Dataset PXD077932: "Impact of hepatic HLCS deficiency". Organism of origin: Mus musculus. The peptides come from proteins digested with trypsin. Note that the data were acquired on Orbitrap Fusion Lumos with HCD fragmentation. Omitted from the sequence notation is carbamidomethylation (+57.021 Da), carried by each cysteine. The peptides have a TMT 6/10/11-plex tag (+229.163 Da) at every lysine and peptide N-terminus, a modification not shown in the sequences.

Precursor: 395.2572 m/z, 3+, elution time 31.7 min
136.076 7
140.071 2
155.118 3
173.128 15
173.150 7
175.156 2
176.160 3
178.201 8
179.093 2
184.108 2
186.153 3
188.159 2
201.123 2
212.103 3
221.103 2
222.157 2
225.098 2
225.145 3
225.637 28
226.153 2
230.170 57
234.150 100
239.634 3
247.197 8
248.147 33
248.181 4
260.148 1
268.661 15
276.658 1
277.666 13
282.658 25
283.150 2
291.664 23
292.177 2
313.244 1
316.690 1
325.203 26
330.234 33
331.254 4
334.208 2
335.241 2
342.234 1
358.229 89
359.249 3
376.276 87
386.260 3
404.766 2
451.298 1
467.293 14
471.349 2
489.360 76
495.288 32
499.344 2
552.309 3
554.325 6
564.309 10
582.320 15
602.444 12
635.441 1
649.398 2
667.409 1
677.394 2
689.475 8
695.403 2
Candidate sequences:
- AGHSLIK (confidence 98%)
Elemental formula: C48[13C]8H96N12[15N]2O13
Theoretical neutral mass: 1182.7490 Da
Precursor mass error: +0.6 ppm
Observed mass: 1182.750 Da
Order not fixed by the main ion series: A1-G2
Assigned peaks:
358.229  b(2)
376.276  y(1)
489.360  y(2)
230.170  whole tag
248.147  b(3)++
330.234  a(2)
495.288  b(3)
282.658  b(4)-H2O++
291.664  b(4)++
582.320  b(4)
173.128  internal SL-CO
467.293  a(3)
602.444  y(3)
564.309  b(4)-H2O
689.475  y(4)
554.325  a(4)
359.249  y(1)-NH3
225.098  internal HS
677.394  b(5)-H2O
404.766  y(5)-H2O++
201.123  internal SL
471.349  y(2)-H2O
695.403  b(5)
667.409  a(5)